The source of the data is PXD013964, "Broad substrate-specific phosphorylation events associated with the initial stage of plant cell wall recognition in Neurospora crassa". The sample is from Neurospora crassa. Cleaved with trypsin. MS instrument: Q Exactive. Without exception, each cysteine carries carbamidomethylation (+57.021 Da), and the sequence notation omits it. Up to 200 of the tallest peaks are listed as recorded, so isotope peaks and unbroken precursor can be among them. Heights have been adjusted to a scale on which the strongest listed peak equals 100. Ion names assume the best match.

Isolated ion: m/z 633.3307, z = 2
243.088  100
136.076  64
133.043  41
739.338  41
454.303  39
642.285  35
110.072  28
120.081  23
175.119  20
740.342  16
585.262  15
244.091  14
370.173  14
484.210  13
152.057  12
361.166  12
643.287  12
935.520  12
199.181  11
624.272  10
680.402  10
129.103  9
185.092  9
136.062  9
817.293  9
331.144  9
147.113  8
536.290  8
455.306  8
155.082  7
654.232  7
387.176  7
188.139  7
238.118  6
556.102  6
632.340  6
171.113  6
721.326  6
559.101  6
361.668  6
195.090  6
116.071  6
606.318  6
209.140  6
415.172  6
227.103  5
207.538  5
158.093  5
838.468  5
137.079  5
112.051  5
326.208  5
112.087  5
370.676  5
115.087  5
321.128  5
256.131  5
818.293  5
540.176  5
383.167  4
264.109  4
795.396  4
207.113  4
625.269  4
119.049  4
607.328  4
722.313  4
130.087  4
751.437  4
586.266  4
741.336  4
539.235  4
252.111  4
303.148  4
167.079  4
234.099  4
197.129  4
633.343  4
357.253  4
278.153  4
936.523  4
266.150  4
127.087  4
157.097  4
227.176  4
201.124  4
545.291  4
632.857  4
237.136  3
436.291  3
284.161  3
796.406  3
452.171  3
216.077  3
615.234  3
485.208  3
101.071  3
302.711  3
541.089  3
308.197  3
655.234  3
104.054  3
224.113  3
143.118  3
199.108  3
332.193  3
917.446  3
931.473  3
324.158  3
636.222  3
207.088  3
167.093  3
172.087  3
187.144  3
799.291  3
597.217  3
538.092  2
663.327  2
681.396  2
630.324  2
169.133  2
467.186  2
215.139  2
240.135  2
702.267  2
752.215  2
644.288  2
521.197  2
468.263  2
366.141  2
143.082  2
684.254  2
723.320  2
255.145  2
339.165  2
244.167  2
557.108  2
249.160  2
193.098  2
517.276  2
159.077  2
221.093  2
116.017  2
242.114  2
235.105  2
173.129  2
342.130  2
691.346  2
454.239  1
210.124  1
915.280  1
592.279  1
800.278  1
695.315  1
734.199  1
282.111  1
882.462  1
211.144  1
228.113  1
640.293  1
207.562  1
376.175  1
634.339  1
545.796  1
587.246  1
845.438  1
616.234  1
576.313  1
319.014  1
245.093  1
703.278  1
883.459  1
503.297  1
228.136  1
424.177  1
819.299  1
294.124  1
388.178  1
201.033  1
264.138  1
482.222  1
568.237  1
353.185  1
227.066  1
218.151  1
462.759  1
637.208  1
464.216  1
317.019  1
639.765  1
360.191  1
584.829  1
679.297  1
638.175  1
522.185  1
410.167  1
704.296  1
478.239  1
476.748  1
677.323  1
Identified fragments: 133.043 (immonium C(cam)), 454.303 (y4), 935.520 (y9), 680.402 (y6), 129.103 (y1-H2O), 331.144 (b3), 147.113 (y1), 455.306 (y4+i), 171.113 (b2), 838.468 (y8), 130.087 (y1-NH3), 751.437 (y7), 303.148 (a3), 357.253 (y3), 936.523 (y9+i), 436.291 (y4-H2O), 143.118 (a2), 332.193 (y6-NH3^2), 468.263 (y9^2)
Shortlist:
  LGCPSAPEPPIK | 0.90
Modified residues: only the fixed ones | Formula: C56H92N14O17S | Monoisotopic mass: 1264.6486 Da | Explained intensity: 16% | Bond coverage: 8 of 11 | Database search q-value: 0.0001 | Protein's organism: Neurospora crassa | Precursor neutral mass: 1264.647 Da | Residues whose order the peaks leave open: L1-G2, P7-E8, P10-I11